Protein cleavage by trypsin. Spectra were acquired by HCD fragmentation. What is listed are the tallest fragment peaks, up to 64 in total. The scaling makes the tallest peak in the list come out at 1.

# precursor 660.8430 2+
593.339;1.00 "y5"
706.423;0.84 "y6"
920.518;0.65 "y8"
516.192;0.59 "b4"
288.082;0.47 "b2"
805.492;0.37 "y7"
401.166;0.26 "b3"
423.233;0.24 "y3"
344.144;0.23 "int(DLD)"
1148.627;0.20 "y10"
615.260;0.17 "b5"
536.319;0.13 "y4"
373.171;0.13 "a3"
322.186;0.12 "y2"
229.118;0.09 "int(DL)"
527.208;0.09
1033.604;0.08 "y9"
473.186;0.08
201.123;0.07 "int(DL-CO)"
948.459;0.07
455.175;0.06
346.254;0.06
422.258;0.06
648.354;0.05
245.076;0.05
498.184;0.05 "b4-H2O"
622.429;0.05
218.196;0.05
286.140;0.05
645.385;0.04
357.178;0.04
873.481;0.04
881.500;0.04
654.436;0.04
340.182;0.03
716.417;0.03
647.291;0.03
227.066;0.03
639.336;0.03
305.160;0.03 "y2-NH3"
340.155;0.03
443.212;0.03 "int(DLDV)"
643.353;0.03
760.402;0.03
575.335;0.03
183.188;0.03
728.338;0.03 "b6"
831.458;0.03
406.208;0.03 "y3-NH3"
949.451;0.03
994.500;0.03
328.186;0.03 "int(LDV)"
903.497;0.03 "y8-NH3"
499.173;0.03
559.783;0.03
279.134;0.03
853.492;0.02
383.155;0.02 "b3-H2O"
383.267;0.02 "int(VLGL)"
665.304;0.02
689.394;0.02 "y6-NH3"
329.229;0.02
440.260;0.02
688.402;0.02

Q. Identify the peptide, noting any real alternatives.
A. [Carbamyl]-EDLDVLGLTFR
How sure: 90%
Could also be: [Carbamyl]-EDIDVIGLTFR (confidence 5%)
I/L variants: identical fragment masses.

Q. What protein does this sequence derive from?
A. Beta-arrestin-1 (ARRB1, P49407), residues 66 to 76; the same sequence is also encoded elsewhere (other genes: 1).

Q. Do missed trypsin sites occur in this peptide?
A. It has none.

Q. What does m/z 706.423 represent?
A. The peak at m/z 706.423 belongs to y6, i.e. the last 6 residues (LGLTFR), charge 1+.

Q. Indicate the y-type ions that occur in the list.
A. y2, y3, y4, y5, y6, y7, y8, y9 and y10.